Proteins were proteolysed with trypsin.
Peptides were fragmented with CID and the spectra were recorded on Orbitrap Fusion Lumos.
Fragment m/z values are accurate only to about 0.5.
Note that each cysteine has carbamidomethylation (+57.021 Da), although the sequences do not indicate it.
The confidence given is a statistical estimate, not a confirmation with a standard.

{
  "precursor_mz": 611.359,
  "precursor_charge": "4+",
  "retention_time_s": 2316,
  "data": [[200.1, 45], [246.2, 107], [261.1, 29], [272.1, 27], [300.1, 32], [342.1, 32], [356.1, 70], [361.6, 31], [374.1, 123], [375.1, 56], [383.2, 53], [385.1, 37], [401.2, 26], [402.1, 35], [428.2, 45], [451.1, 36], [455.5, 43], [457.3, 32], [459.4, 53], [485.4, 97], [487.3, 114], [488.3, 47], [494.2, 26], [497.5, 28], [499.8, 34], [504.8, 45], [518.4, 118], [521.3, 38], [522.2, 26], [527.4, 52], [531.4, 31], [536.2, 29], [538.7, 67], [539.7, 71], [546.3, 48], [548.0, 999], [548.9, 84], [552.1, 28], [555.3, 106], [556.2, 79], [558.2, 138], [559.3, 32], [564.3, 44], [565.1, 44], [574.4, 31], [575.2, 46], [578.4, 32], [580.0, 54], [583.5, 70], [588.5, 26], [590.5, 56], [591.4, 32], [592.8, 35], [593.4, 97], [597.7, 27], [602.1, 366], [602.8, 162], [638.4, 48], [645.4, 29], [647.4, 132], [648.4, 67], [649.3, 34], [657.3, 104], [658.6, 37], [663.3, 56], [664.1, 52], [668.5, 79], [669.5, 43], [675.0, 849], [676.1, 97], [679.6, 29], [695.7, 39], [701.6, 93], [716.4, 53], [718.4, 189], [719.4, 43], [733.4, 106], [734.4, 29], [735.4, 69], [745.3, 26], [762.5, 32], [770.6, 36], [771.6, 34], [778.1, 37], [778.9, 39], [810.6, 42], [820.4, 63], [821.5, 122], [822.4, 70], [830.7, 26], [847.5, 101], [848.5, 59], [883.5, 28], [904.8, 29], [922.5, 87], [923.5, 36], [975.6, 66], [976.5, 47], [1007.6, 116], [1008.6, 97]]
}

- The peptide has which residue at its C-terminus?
  K, lysine.

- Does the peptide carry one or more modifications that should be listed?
  No, none.

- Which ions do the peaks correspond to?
  246.2: y2
555.3: y5
668.5: y6
883.5: y8
548.0: y10^2+
675.0: b13^2+
733.4: b21^3+
518.4: b6-H2O
669.5: y6 13C

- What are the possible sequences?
  1. AAAKPPLRELGEDPNSKLPIVVK | 0.99

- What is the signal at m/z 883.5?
  That peak, m/z 883.5, is y8: the last 8 residues (SKLPIVVK), charge 1+.